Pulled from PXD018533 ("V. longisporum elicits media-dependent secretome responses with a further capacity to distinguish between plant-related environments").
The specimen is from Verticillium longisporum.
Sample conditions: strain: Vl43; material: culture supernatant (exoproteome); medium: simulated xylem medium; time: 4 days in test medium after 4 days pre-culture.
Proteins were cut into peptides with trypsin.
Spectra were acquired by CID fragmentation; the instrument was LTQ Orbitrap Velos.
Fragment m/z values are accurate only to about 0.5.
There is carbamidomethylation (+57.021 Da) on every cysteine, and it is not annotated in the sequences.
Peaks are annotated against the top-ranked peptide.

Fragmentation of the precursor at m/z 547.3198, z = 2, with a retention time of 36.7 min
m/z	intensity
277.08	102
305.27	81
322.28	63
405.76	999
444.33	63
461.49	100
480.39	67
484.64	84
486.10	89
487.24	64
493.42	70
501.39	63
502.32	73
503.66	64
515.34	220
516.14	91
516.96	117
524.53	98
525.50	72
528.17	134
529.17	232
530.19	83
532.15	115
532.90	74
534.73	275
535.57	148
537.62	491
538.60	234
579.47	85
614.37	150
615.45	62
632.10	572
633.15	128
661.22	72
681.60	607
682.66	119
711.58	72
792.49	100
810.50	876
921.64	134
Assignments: 444.33 y4 | 515.34 y5 +A | 614.37 y6 +V | 810.50 y8 +PV | 405.76 y8 2+ | 480.39 b5 | 579.47 b6 +V | 921.64 b9 +ADR | 461.49 b9 2+ | 792.49 y8-H2O | 516.14 y5 isotope | 615.45 y6 isotope
Hits:
  LGIPVVADRPG (prob. 0.95)
PTMs: none; Elemental formula: C49H84N14O14; Calculated monoisotopic mass: 1092.6291 Da; Precursor mass error: -3.7 ppm; Bonds covered: 5 of 10; Residues the ladder does not order: L1-I3, P4-V5, D8-R9, P10-G11